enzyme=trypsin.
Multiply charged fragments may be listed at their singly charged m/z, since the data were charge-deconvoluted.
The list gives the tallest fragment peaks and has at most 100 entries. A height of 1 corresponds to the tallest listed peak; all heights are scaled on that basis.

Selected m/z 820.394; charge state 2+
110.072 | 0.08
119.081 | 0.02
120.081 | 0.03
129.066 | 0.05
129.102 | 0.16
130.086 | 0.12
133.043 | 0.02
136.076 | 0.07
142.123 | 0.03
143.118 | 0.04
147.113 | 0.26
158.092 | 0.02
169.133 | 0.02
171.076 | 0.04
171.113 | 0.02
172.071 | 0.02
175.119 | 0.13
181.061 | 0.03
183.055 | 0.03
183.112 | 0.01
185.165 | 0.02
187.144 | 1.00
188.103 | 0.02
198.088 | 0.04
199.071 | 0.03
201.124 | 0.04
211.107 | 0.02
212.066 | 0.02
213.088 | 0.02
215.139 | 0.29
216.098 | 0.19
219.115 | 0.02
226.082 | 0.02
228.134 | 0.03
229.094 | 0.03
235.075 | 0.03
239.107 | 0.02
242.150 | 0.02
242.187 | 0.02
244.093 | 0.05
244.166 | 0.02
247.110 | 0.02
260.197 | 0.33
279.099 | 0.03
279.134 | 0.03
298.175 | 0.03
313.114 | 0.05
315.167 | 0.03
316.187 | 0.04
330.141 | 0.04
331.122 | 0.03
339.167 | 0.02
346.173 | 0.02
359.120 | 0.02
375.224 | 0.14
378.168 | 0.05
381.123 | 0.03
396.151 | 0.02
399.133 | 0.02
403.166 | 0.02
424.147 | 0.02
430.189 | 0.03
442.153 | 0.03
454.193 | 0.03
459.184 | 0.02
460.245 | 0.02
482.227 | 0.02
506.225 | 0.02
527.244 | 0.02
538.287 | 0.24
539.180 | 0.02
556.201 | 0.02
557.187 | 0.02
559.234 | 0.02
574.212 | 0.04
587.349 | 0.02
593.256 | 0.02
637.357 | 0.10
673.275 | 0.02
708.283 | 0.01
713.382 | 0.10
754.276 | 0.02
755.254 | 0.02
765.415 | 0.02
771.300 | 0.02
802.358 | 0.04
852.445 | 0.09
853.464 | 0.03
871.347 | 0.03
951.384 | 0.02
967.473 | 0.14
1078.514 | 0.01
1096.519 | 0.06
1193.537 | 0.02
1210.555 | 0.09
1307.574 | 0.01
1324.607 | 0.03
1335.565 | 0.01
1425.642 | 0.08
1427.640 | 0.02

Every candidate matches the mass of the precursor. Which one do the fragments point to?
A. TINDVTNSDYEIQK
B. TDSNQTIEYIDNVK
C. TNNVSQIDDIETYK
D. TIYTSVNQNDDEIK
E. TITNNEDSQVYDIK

E - TITNNEDSQVYDIK. Looking at matched b and y ions, we get 3 for A, 1 for B, 3 for C, 4 for D and 14 for E.

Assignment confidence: 0.99
Peak annotations: 147.11 [y1+], 260.20 [y2+], 375.22 [y3+], 538.29 [y4+], 637.36 [y5+], 765.42 [y6+], 852.45 [y7+], 967.47 [y8+], 1096.52 [y9+], 1210.56 [y10+], 1324.61 [y11+], 1425.64 [y12+], 215.14 [b2+], 316.19 [b3+], 129.10 [y1-H2O+], 130.09 [y1-NH3+], 242.19 [y2-H2O+], 1078.51 [y9-H2O+], 1193.54 [y10-NH3+], 1307.57 [y11-NH3+], 298.18 [b3-H2O+], 527.24 [b5-NH3+], 187.14 [a2+], 188.10 [int TN-CO], 198.09 [int TN-H2O], 216.10 [int TN], 226.08 [int NE-H2O], 228.13 [int QV], 229.09 [int NN], 244.09 [int NE], 279.10 [int YD], 313.11 [int DSQ-H2O], 315.17 [int SQV], 330.14 [int TNN], 331.12 [int DSQ], 359.12 [int NED], 378.17 [int VYD], 459.18 [int TNNE], 506.23 [int QVYD], 136.08 [imm. Y]